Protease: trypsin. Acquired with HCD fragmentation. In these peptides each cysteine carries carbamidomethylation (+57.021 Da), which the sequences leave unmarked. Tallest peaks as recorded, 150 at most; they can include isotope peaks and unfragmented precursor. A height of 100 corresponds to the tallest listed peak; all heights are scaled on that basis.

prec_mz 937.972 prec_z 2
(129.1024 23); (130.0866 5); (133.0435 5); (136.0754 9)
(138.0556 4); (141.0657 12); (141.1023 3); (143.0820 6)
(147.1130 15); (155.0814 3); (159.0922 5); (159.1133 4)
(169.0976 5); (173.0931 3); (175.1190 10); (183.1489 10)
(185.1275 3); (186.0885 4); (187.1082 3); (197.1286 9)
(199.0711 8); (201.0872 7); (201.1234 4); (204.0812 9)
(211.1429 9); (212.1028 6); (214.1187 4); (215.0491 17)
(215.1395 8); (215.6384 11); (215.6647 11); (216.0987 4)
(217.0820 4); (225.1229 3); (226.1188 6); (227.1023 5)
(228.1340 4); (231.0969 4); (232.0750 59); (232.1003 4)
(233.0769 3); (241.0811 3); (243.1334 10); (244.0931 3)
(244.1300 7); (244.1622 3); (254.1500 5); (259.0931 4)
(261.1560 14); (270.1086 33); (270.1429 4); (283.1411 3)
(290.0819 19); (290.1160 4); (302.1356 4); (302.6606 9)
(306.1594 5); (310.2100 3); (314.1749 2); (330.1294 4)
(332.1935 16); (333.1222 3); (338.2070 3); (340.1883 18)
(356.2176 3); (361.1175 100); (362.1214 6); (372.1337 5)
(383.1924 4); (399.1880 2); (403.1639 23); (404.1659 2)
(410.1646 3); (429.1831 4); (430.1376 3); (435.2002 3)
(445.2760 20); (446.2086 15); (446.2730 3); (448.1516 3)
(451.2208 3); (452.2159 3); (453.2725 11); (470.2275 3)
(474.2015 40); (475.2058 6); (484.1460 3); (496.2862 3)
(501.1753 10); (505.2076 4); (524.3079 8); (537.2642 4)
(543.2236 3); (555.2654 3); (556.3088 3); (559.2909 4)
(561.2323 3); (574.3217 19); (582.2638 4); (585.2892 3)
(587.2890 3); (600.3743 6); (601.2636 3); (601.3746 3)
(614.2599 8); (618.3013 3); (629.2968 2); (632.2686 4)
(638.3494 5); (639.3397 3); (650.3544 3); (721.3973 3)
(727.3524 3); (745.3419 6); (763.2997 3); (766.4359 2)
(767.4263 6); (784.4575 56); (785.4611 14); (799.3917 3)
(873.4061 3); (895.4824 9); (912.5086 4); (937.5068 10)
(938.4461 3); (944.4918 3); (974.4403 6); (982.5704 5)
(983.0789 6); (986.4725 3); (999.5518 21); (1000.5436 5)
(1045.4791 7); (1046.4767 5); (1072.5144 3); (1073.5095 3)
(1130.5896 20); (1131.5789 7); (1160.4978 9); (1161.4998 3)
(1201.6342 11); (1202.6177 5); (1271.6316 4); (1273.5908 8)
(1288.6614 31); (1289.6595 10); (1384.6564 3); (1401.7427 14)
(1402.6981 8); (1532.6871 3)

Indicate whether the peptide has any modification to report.
No, none.

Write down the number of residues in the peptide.
17 residues in total.

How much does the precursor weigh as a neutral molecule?
The value is 1873.929 Da, the product of (m/z − 1.00728) and 2.

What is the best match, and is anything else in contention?
#1 ACEIISAMSQPIELANK [confident, 99%]

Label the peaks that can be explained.
b3+ = 361.1175, b2+ = 232.0750, y7+ = 784.4575, b4+ = 474.2015, y12+ = 1288.6614, internal CEI = 403.1639, y1-H2O+ = 129.1024, y9+ = 999.5518, y4+ = 445.2760, y10+ = 1130.5896, internal CE = 290.0819, y5+ = 574.3217, internal PIE = 340.1883, y3+ = 332.1935, y1+ = 147.1130, a4+ = 446.2086, y7+ M+1 = 785.4611, y13+ = 1401.7427, y2+ = 261.1560, internal PIEL = 453.2725, y11+ = 1201.6342, y12+ M+1 = 1289.6595, internal PI-CO = 183.1489, internal EI = 243.1334, internal PI = 211.1429, y8-NH3+ = 895.4824, a2+ = 204.0812, internal PIELA = 524.3079, internal EI-CO = 215.1395, y2-NH3+ = 244.1300, internal QP = 226.1188, b4+ M+1 = 475.2058, y7-NH3+ = 767.4263, b3+ M+1 = 362.1214, Imm-C(cam) = 133.0435, y1-NH3+ = 130.0866, internal PIELAN = 638.3494, internal SAM = 290.1160, y12-NH3+ = 1271.6316, internal SQ = 216.0987, y8+ = 912.5086, internal AN = 186.0885, internal IS = 201.1234, a5+ = 559.2909, a3+ = 333.1222, b5+ = 587.2890, internal EII = 356.2176, y5-H2O+ = 556.3088, internal LA = 185.1275, internal EII-H2O = 338.2070, internal EI-H2O = 225.1229, b7-H2O+ = 727.3524, b2+ M+1 = 233.0769, internal CEI M+1 = 404.1659